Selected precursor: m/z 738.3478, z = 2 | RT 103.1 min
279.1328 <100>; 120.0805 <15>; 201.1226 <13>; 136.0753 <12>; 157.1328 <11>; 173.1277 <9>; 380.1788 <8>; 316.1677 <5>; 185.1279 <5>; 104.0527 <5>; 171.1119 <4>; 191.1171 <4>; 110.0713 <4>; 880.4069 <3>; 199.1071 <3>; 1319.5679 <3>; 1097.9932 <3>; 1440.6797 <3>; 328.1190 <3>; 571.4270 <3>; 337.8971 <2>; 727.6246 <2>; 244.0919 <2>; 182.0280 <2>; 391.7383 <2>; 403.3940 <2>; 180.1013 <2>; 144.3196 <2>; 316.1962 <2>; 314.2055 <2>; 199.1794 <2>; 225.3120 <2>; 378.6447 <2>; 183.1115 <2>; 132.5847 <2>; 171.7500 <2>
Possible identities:
* ALMAFGDQYVTPY	0.40
* another sequence or form	0.60
Neutral mass: 1474.681 Da
Peak identities: 104.0527 imm(M); 120.0805 imm(F); 136.0753 imm(Y); 157.1328 a2; 171.1119 TP-CO internal; 173.1277 VT-CO internal; 183.1115 VT-H2O internal; 185.1279 b2; 199.1071 TP internal; 201.1226 VT internal; 244.0919 DQ internal; 279.1328 y2; 316.1677 b3; 380.1788 y3

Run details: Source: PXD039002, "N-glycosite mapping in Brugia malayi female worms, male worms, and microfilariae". The specimen is from Brugia malayi. Experimental condition: material: whole worms; time: adult female; treatment: PNGase F deglycosylation in 18O water; extract: total tryptic peptides (no enrichment). Proteolysis was carried out with trypsin. MS2 spectra: HCD, acquired on Q Exactive.